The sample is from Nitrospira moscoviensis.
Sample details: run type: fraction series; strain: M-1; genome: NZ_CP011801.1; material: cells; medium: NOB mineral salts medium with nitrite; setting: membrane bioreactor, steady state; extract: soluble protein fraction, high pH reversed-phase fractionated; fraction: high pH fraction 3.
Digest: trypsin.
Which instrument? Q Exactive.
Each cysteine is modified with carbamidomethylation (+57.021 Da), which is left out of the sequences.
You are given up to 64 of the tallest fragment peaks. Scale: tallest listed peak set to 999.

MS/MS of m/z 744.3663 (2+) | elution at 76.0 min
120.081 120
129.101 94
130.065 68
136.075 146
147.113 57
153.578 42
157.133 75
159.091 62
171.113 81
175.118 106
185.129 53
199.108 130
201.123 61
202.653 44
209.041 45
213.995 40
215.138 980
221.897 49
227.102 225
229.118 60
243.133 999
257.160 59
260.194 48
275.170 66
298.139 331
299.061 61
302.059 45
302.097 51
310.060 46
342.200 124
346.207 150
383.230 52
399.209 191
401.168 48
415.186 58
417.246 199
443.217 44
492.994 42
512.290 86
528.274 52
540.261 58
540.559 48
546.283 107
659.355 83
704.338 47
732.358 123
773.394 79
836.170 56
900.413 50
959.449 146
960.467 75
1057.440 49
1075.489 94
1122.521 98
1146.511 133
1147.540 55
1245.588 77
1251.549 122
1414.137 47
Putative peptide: LEVADDLWEAAQK (near certain, 99%)
PTMs: none
Monoisotopic mass: 1486.7304 Da
Mass error: -8.3 ppm
Intensity explained: 52%
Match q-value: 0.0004
Taxon: Nitrospira moscoviensis
Residues the ladder does not order: L1-E2, D6-L7
Peak assignments: y1-18 129.101; y1 147.113; immonium W 159.091; int(VA) 171.113; int(EV-28) 201.123; a2 215.138; int(EV) 229.118; b2 243.133; y2-18 257.160; y2 275.170; int(ADD) 302.097; b3 342.200; y3 346.207; y4 417.246; b5 528.274; y5 546.283; y6 732.358; y8 960.467; y9 1075.489; y11 1245.588